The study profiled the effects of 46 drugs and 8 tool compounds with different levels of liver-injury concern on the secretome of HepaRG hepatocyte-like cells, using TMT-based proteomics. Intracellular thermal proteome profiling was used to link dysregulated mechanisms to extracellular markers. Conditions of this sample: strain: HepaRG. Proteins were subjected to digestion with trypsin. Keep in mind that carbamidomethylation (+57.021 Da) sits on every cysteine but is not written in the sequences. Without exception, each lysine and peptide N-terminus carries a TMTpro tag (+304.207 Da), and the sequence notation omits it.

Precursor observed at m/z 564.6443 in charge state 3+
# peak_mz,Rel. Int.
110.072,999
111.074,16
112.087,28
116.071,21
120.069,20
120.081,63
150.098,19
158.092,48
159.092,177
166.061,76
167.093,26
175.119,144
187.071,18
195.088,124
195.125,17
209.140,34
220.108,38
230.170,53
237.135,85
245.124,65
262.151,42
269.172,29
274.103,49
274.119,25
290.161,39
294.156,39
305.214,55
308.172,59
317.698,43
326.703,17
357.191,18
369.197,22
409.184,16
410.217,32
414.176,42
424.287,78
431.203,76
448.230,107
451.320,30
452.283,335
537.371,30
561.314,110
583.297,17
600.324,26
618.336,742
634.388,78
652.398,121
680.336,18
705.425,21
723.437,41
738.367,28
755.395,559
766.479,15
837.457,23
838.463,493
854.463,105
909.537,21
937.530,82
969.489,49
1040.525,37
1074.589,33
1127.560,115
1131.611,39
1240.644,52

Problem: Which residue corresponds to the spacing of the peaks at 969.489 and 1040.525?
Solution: The match is alanine (A): gap 71.036, residue mass 71.037.

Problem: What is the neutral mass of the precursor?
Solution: From (m/z − 1.00728) × 3 we get 1690.911 Da.

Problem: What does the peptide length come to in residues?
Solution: 12 residues in total.

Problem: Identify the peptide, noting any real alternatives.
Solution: FISADVHGIWSR (99%)

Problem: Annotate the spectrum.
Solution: 175.12 (y1); 262.15 (y2); 448.23 (y3); 561.31 (y4); 618.34 (y5); 755.40 (y6); 854.46 (y7); 969.49 (y8); 1040.53 (y9); 1127.56 (y10); 1240.64 (y11); 452.28 (b1); 652.40 (b3); 723.44 (b4); 838.46 (b5); 937.53 (b6); 1074.59 (b7); 1131.61 (b8); 158.09 (y1-NH3); 245.12 (y2-NH3); 431.20 (y3-NH3); 600.32 (y5-H2O); 738.37 (y6-NH3); 369.20 (y6-H2O 2+); 634.39 (b3-H2O); 705.43 (b4-H2O); 424.29 (a1); 537.37 (a2); 909.54 (a6); 167.09 (internal HG-CO); 187.07 (internal AD); 195.09 (internal HG); 209.14 (internal VH-CO); 237.14 (internal VH); 274.10 (internal SAD); 274.12 (internal WS); 294.16 (internal VHG); 308.17 (internal HGI); 357.19 (internal GIW); 409.18 (internal DVHG); 110.07 (H immonium); 112.09 (R-NH3 immonium); 120.08 (F immonium); 159.09 (W immonium); 305.21 (cleaved tag); 111.07 (H immonium isotope)

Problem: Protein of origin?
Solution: Ubiquitin-like modifier-activating enzyme 6 (UBA6, A0AVT1), residues 183 to 194.